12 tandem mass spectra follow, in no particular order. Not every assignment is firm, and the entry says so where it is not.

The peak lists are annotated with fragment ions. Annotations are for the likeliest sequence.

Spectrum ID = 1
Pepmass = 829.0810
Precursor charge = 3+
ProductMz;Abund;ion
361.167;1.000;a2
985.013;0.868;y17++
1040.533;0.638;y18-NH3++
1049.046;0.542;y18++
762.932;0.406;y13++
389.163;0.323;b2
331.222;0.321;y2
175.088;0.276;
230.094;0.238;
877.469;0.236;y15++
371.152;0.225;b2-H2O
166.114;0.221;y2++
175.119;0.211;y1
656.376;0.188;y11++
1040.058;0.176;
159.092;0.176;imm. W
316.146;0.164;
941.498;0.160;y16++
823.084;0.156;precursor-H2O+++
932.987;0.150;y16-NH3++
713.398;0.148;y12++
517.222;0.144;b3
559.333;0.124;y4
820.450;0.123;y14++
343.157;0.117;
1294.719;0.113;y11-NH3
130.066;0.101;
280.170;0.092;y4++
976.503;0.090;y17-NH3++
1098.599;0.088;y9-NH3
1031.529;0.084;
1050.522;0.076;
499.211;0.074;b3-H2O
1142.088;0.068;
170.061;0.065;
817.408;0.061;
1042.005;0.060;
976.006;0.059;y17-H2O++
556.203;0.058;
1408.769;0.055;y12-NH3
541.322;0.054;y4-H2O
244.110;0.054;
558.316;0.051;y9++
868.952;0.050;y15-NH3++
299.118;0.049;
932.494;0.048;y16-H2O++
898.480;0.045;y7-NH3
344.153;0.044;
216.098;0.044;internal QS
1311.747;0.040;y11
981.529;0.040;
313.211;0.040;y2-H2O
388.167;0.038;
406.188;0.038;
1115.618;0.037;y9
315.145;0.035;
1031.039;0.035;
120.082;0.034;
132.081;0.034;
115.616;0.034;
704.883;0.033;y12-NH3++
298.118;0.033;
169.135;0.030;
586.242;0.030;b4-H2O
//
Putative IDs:
1) WW(ox)QSQNDVNPVSLQLDLDRR: 0.40
2) W(ox)WQSQNDVNPVSLQLDLDRR: 0.35

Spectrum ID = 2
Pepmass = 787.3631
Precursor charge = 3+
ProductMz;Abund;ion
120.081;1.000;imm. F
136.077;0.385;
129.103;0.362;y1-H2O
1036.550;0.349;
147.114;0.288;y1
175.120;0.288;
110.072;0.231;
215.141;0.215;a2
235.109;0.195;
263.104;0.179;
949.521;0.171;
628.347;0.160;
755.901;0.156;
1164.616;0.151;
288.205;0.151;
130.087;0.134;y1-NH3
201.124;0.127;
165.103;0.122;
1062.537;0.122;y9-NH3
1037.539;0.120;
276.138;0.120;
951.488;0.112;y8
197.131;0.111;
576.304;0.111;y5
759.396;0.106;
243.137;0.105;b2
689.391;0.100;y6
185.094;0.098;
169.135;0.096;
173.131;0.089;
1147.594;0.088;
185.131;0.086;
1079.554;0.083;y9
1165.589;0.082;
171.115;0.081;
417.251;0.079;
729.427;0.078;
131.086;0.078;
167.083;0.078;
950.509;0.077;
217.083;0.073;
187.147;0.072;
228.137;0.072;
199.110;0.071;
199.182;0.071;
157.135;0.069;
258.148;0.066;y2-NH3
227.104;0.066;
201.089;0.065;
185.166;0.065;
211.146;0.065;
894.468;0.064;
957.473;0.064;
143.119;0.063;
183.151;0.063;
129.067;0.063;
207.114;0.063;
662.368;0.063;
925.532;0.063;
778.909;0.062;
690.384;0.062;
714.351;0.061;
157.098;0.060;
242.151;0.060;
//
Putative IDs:
1) ELEFDTNM(ox)DAVQM(diox)VITEAQK: 0.40

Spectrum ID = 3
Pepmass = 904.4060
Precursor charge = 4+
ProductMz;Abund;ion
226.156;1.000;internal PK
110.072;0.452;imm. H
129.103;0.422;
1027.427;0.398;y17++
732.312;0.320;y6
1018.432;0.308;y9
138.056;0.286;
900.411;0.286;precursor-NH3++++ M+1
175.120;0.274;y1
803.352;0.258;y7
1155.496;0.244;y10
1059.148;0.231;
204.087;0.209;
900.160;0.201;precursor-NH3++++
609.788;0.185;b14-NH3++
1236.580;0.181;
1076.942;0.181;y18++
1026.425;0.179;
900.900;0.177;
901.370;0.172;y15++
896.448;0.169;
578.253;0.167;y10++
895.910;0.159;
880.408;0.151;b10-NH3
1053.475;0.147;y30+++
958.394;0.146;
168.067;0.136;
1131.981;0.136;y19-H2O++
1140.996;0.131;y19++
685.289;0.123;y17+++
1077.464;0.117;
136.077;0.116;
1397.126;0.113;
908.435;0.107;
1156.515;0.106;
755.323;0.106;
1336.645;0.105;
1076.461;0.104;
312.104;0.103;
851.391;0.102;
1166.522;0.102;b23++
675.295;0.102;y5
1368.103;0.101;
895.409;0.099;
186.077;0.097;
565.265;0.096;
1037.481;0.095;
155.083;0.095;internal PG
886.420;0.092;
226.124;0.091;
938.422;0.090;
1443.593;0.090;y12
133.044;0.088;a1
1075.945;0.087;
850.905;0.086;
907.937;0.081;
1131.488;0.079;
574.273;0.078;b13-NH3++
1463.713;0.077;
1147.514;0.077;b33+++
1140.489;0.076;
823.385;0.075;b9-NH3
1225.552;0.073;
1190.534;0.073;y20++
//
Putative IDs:
1) C(cam)APKPGASAGPST(-h2o)AVQVHDVC(cam)VC(cam)QHNTAGPNC(cam)ER: 0.20
2) C(cam)APKPGASAGPS(-h2o)TAVQVHDVC(cam)VC(cam)QHNTAGPNC(cam)ER: 0.15

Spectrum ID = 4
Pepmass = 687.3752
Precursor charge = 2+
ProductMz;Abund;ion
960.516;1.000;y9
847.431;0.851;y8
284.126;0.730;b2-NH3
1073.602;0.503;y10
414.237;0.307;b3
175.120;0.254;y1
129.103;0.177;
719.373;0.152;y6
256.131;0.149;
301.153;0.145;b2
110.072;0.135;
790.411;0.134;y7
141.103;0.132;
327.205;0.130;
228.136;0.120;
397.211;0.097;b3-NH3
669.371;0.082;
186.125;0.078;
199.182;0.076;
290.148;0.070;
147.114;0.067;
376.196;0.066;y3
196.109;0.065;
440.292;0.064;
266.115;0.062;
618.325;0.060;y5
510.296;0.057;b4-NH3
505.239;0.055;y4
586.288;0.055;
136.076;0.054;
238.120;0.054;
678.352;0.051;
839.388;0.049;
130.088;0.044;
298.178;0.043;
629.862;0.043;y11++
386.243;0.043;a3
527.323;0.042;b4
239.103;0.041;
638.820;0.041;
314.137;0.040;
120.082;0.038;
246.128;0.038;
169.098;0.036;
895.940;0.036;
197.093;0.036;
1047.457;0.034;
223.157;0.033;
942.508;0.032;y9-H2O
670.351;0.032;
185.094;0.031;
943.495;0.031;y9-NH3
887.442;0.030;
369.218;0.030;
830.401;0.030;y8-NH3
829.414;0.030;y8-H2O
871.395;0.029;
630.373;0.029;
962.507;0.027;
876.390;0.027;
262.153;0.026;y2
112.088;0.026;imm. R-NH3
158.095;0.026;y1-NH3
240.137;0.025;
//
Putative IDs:
1) DK(cam)ILGATIENSR: 0.70
2) (cam)-DKILGATIENSR: 0.05

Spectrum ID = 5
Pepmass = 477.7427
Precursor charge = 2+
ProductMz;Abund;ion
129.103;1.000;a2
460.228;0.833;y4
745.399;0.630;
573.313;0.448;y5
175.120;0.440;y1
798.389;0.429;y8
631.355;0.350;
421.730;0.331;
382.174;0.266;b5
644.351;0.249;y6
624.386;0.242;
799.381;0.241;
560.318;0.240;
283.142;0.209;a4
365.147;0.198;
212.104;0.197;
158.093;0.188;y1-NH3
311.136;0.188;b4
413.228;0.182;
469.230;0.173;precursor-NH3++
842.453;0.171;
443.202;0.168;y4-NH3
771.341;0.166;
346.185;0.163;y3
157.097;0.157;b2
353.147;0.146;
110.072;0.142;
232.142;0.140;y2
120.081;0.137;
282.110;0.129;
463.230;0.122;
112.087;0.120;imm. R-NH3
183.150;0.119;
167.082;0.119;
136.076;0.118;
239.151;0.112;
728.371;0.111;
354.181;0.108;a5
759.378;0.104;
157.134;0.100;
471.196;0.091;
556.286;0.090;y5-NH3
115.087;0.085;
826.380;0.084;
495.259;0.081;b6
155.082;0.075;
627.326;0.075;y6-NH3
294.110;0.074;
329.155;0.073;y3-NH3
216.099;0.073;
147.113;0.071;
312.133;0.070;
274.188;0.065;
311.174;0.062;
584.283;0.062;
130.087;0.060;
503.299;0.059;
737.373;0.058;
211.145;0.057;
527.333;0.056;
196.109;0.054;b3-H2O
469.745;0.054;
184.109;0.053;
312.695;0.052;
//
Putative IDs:
1) GVGD(-h2o)AINNGR: 0.45

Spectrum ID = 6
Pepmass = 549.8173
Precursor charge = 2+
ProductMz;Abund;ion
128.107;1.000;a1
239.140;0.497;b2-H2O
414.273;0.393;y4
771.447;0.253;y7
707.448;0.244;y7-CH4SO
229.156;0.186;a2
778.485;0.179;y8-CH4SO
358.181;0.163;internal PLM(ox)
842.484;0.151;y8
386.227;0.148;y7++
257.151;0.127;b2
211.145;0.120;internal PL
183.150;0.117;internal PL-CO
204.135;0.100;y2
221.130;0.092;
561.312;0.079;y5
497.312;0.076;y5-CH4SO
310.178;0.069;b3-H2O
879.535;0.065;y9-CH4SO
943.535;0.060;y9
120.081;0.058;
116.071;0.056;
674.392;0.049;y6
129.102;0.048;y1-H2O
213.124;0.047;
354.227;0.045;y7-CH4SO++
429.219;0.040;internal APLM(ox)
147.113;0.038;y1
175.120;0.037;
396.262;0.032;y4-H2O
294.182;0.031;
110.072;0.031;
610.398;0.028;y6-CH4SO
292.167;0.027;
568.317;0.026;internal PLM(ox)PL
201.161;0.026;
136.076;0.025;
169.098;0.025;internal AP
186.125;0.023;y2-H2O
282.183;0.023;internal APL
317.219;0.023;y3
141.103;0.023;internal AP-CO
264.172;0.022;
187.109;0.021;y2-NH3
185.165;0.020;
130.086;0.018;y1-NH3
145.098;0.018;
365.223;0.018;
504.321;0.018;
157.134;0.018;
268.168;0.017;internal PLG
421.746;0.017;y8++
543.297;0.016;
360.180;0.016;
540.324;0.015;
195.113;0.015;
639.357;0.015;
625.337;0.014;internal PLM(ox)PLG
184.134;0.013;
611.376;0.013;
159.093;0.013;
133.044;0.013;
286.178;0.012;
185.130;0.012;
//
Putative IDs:
1) (ac)-ITAPLM(ox)PLGK: 0.85

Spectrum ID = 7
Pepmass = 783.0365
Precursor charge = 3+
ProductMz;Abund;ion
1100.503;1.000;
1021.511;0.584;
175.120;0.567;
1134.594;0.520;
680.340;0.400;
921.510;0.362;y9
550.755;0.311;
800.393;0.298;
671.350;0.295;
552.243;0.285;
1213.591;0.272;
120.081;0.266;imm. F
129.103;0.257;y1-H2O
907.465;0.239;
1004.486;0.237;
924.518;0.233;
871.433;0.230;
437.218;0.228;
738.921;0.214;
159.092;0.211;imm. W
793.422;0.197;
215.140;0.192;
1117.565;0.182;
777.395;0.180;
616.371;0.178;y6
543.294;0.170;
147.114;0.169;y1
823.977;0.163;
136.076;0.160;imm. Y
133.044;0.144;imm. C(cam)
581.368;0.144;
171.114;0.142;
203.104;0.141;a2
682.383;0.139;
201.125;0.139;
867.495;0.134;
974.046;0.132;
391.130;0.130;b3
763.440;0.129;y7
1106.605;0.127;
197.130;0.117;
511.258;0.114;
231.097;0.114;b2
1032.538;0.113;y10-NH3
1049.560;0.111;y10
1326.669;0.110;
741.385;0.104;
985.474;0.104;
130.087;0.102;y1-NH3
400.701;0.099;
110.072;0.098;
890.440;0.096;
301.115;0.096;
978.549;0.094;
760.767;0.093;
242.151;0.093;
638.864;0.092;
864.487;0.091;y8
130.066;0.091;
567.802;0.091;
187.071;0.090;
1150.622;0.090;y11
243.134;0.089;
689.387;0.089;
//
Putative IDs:
1) TEC(cam)YITGWGETQGTFGT(fo)GLLK: 0.35

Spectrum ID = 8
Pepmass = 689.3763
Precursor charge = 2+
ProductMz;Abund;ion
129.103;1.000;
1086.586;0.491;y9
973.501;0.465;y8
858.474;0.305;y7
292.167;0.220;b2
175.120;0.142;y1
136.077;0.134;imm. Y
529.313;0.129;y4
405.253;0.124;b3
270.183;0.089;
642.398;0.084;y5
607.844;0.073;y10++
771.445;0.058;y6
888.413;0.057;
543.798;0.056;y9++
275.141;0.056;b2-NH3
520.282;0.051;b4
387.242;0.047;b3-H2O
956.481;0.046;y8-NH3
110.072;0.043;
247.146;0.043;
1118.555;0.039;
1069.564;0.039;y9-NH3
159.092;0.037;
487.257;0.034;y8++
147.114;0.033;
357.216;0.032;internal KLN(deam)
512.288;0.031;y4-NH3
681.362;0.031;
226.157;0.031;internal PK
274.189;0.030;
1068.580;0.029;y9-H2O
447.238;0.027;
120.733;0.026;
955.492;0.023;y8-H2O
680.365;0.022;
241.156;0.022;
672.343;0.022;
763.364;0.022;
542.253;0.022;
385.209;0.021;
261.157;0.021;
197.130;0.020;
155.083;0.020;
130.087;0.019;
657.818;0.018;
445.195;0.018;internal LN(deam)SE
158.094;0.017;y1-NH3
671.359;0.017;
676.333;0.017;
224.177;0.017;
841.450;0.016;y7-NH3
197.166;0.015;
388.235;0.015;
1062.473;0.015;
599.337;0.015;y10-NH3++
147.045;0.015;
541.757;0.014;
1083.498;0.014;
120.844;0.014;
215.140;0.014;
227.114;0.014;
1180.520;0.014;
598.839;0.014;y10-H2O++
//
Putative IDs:
1) YKLN(deam)SELPKER: 0.99

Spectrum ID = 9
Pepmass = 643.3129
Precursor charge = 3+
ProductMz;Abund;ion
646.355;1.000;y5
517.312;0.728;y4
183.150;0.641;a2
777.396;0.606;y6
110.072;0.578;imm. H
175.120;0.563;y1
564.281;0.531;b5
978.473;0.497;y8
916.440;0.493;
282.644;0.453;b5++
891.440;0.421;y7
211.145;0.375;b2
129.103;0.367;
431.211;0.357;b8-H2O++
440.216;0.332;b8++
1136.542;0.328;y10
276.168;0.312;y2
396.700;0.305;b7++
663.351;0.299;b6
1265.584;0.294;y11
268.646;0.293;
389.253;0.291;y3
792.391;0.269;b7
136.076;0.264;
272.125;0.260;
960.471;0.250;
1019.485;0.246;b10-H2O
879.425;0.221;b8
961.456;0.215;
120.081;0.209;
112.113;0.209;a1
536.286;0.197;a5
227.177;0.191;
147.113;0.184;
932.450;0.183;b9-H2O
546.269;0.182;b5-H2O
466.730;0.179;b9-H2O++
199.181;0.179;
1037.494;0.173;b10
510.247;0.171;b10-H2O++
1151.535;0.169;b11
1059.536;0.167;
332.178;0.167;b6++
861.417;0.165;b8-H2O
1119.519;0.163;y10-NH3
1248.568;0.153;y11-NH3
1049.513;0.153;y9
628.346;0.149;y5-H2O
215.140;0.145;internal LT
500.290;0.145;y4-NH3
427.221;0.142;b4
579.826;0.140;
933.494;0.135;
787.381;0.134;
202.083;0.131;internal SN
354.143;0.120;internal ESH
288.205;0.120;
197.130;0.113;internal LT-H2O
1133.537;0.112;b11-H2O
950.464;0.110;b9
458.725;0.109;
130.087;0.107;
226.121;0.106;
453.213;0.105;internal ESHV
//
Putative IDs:
1) (+26)-LAESHVESASNMEQLTR: 0.80

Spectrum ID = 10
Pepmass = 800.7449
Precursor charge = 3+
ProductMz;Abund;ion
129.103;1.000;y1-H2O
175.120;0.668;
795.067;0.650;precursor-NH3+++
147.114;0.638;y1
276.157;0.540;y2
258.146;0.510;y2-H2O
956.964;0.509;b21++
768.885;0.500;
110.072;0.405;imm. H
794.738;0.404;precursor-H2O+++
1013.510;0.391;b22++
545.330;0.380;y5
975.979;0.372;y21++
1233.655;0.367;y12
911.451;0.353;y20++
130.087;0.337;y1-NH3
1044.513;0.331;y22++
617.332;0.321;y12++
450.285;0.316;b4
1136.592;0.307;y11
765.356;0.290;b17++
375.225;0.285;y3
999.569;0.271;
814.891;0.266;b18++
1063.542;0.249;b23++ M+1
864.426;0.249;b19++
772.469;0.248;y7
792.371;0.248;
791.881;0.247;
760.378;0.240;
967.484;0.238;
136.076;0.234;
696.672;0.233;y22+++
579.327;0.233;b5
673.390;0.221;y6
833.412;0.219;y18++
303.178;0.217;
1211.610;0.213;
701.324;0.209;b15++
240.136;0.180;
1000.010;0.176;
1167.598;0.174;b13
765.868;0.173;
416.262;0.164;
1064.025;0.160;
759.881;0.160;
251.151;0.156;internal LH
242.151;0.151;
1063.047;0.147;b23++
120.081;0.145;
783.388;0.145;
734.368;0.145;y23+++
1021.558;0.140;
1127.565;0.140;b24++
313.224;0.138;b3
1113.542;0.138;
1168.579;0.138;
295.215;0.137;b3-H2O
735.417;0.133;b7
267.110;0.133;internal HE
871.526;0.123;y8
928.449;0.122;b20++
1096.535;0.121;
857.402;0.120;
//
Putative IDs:
1) KALHEGVGSGSGSPDGAVVQGLVEK with a sodium ion in place of a proton (+21.982 Da) (unlocalised): 0.90

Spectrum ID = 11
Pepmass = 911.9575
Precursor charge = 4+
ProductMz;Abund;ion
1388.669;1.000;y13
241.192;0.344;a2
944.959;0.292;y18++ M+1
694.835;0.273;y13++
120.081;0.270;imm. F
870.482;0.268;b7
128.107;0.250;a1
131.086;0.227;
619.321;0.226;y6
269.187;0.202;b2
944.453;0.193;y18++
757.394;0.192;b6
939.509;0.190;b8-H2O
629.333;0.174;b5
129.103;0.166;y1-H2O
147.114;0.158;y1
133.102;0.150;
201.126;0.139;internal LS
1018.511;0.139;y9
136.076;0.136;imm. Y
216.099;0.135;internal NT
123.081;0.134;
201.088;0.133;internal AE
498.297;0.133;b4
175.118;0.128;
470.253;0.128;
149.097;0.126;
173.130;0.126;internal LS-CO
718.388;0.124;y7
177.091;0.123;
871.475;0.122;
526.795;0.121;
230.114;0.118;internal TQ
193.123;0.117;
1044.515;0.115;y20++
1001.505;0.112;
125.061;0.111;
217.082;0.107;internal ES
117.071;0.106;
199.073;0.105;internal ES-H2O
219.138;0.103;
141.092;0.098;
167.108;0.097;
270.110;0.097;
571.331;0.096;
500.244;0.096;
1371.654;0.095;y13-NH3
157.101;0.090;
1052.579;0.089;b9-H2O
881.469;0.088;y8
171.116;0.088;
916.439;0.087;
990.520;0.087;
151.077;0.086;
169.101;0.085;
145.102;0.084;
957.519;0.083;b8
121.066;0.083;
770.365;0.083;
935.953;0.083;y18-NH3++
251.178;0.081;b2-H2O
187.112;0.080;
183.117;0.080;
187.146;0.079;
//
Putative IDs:
1) (ac)-LITQMQLSLAESEASLGNTNIPASDHYVGPNGFK: 0.40

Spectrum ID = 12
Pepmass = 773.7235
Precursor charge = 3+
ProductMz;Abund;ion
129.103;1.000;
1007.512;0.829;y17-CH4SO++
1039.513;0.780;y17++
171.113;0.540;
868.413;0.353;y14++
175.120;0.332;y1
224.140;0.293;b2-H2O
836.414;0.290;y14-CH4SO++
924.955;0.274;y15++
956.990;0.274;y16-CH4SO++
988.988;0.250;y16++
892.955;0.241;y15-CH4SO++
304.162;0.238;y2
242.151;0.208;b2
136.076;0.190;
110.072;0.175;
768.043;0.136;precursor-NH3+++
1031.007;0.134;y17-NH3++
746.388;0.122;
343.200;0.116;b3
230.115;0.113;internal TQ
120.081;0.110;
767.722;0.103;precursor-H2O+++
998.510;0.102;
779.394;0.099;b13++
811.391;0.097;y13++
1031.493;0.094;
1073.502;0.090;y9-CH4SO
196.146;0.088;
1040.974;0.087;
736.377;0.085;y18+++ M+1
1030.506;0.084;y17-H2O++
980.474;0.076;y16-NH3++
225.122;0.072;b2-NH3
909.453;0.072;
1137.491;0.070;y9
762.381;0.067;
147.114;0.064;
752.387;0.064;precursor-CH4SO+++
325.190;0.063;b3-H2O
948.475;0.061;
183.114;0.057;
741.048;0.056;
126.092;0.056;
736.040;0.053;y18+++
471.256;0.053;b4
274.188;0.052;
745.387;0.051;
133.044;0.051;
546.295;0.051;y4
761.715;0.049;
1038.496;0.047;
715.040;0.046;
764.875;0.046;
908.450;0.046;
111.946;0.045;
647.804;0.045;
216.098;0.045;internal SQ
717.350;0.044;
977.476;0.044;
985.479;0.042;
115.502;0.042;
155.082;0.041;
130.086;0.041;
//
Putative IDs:
1) (ac)-AKTQINSQLRPMM(ox)SELEER: 0.55
2) (ac)-AKTQINSQLRPM(ox)MSELEER: 0.30

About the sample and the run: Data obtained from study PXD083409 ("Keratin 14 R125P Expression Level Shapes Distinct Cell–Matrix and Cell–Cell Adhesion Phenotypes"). organism=Homo sapiens. The study asks how the expression level of the dominant keratin 14 R125P mutation, which causes epidermolysis bullosa simplex, reshapes the adhesome and matrisome. Integrin adhesion complexes were isolated from isogenic human keratinocyte lines expressing defined ratios of wild-type and mutant K14 and quantified by label-free spectral-count proteomics. Cleaved with trypsin. MS/MS acquired on Q Exactive HF.